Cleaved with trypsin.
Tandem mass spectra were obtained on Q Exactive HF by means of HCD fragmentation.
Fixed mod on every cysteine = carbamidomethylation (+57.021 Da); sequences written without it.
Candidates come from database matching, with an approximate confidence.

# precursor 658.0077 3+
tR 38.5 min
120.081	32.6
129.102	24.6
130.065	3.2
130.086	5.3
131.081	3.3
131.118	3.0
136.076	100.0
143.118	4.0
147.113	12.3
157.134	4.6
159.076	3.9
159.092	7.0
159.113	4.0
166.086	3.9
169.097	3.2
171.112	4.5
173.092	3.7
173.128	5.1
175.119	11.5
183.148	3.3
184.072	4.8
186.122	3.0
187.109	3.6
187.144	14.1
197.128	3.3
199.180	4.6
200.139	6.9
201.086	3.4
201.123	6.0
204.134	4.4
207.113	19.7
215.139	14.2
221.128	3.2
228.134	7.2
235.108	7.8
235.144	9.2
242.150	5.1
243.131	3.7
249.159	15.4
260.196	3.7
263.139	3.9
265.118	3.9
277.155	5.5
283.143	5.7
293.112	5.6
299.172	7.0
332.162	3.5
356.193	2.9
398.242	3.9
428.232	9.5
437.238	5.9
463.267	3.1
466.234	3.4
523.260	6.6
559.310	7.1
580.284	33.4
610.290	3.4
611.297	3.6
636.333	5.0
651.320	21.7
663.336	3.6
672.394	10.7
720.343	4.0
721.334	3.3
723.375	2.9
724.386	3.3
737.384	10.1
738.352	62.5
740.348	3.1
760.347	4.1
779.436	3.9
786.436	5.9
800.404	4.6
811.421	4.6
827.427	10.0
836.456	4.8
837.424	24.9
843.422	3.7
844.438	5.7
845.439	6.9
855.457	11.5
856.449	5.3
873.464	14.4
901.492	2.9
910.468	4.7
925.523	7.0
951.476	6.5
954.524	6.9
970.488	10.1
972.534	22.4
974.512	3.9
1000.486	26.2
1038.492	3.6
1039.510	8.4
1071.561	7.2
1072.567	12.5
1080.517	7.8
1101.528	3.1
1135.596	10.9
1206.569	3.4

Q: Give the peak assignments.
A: 175.119 [y1], 523.260 [y4], 580.284 [y5], 651.320 [y6], 738.352 [y7], 837.424 [y8], 1000.486 [y9], 559.310 [b5], 672.394 [b6], 786.436 [b7], 873.464 [b8], 437.238 [b8++], 972.534 [b9], 1135.596 [b10], 720.343 [y7-H2O], 721.334 [y7-NH3], 855.457 [b8-H2O], 856.449 [b8-NH3], 428.232 [b8-H2O++], 954.524 [b9-H2O], 131.081 [int SA-CO], 159.076 [int SA], 159.113 [int SV-CO], 169.097 [int SV-H2O], 187.109 [int SV], 200.139 [int IN-CO], 228.134 [int IN], 235.144 [int VY-CO], 263.139 [int VY], 120.081 [immonium F], 136.076 [immonium Y]

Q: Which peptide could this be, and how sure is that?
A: KTTDLINSVYVSAGSNFR
Confidence in the match: confident, 99%
Could also be: none

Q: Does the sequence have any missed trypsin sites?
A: Missed cleavages: 1; C-terminal to K1.

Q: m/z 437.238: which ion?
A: Peak at m/z 437.238, assigned b8++: the first 8 residues (KTTDLINS), charge 2+.

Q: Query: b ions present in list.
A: b5, b6, b7, b8, b9 and b10.

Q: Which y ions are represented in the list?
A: y1, y4, y5, y6, y7, y8 and y9.